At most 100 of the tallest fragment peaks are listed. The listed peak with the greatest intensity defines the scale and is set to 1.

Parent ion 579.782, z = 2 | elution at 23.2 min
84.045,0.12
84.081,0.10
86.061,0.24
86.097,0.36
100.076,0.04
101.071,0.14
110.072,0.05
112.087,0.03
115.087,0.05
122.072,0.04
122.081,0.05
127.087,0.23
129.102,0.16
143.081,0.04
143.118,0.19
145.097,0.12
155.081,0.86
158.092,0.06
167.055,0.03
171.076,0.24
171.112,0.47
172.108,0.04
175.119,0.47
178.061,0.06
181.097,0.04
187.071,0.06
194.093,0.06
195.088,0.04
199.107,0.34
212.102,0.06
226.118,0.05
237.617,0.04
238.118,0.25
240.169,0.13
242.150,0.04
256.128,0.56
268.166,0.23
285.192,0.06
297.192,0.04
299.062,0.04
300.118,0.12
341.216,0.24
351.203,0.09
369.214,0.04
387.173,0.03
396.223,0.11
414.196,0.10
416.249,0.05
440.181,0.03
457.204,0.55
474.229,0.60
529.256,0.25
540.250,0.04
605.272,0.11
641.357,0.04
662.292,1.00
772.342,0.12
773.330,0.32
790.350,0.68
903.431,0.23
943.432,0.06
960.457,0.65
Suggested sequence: TPGLQGMP[Oxidation]GER, near certain
Modifications: oxidation on P8 | Elemental formula: C47H79N15O17S | Calculated monoisotopic mass: 1157.5499 Da | Protein: Collagen alpha-1(III) chain (COL3A1, P02461) | Precursor neutral mass: 1157.549 Da | Stretches of unproven order: P8-E10
Explained peaks: 662.29 [y6], 155.08 [PG internal], 790.35 [y7], 960.46 [y9], 474.23 [y4], 256.13 [b3], 457.20 [y4-NH3], 171.11 [a2], 175.12 [y1], 86.10 [immonium L/I], 199.11 [b2], 773.33 [y7-NH3], 529.26 [y10++], 238.12 [b3-H2O], 341.22 [a4], 171.08 [P[Oxidation]G internal], 903.43 [y8], 127.09 [PG-CO internal], 268.17 [PGL internal], 101.07 [immonium Q], 772.34 [y7-H2O], 84.05 [immonium E-H2O], 300.12 [P[Oxidation]GE internal], 396.22 [PGLQ internal], 605.27 [y5], 351.20 [b4-H2O], 158.09 [y1-NH3], 187.07 [GE internal], 943.43 [y9-NH3], 242.15 [LQ internal], 181.10 [b2-H2O], 143.08 [P[Oxidation]G-CO internal], 369.21 [b4], 112.09 [immonium R-NH3]

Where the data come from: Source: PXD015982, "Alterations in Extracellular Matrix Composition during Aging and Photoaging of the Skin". Derived from Homo sapiens. Sample conditions: material: skin, hip; extract: insoluble ECM fraction (CNBr digest). The sample was digested using trypsin. Mass spectrometer: LTQ Orbitrap Velos.